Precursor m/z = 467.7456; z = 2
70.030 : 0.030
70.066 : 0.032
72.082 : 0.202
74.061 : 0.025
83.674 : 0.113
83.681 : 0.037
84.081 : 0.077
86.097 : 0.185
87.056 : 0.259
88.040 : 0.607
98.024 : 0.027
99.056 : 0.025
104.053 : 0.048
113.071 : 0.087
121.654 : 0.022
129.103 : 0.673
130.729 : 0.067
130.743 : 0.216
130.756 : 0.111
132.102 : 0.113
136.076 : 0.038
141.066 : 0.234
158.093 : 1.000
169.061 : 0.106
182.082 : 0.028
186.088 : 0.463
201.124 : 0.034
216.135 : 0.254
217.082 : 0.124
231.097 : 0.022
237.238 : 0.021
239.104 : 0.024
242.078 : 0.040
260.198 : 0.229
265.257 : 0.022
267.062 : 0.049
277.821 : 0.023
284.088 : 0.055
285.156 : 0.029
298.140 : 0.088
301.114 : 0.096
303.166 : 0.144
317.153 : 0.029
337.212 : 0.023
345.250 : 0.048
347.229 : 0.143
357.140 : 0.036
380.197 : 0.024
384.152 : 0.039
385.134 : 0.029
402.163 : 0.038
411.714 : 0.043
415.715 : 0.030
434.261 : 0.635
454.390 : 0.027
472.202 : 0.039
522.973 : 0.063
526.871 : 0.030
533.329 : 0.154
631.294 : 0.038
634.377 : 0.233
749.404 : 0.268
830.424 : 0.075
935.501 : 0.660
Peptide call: NADTVSSKL (almost certain)
Mods: none; Monoisotopic mass: 933.4767 Da; Mass error: -0.1 ppm; Intensity explained: 63%; Source protein: AP-2 complex subunit beta (AP2B1, P63010); Residues: 860-868; Observed mass: 933.477 Da
Matched peaks: 72.082 immonium V, 74.061 immonium T, 84.081 immonium K-NH3, 86.097 immonium L/I, 87.056 a1+, 88.040 immonium D, 132.102 y1+, 158.093 a2+, 169.061 b2-NH3+, 186.088 b2+, 201.124 TV internal, 216.135 SK internal, 217.082 DT internal, 260.198 y2+, 284.088 b3-NH3+, 285.156 SSK-H2O internal, 301.114 b3+, 303.166 SSK internal, 347.229 y3+, 384.152 b4-H2O+, 385.134 b4-NH3+, 402.163 b4+, 434.261 y4+, 533.329 y5+, 634.377 y6+, 749.404 y7+

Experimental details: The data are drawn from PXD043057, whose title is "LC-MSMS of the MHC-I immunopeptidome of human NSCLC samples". The biological source of the sample is Homo sapiens. Sample details: material: lung tumor tissue; clinical group: non-small cell lung carcinoma; extract: MHC class I immunoprecipitation (W6/32), eluted peptides. Enzyme: none (no digestion step). Acquisition was done on orbitrap.